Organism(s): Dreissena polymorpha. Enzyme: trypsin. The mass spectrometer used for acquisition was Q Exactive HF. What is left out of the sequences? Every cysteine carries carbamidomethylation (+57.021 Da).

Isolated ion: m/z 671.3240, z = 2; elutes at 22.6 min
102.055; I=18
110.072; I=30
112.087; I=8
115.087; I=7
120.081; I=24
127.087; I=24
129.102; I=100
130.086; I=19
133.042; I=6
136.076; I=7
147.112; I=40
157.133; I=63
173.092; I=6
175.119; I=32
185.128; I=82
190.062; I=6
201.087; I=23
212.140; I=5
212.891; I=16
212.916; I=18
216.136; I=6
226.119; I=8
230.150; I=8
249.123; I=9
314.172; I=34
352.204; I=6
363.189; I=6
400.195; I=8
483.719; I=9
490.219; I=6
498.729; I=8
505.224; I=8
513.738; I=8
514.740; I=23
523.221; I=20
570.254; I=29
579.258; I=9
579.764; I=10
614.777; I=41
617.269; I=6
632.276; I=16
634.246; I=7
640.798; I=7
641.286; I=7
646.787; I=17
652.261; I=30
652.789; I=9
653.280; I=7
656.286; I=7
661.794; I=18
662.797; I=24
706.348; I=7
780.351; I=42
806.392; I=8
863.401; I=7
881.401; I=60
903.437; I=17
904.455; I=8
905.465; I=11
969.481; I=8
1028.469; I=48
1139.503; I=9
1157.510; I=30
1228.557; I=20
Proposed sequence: IAEFTKECSEK [99%]
Formula: C57H92N14O21S
Theoretical neutral mass: 1340.6282 Da
Precursor mass error: +3.9 ppm
Cleavages seen: 9 of 10
Observed mass: 1340.633 Da
Order taken from the database: S9-E10
Labelled peaks: immonium E at 102.055, immonium F at 120.081, y1-18 at 129.102, y1-17 at 130.086, immonium C(cam) at 133.042, y1 at 147.112, a2 at 157.133, internal AE-28 at 173.092, b2 at 185.128, internal AE at 201.087, internal TK-18 at 212.140, internal TK at 230.150, internal FT at 249.123, b3 at 314.172, y3 at 363.189, y8^2 at 514.740, y4 at 523.221, y9-18^2 at 570.254, y9^2 at 579.258, y9^2+i at 579.764, y10^2 at 614.777, y5-18 at 634.246, y5 at 652.261, prec-17^2 at 662.797, y6 at 780.351, y7-18 at 863.401, y7 at 881.401, y8 at 1028.469, y9-18 at 1139.503, y9 at 1157.510, y10 at 1228.557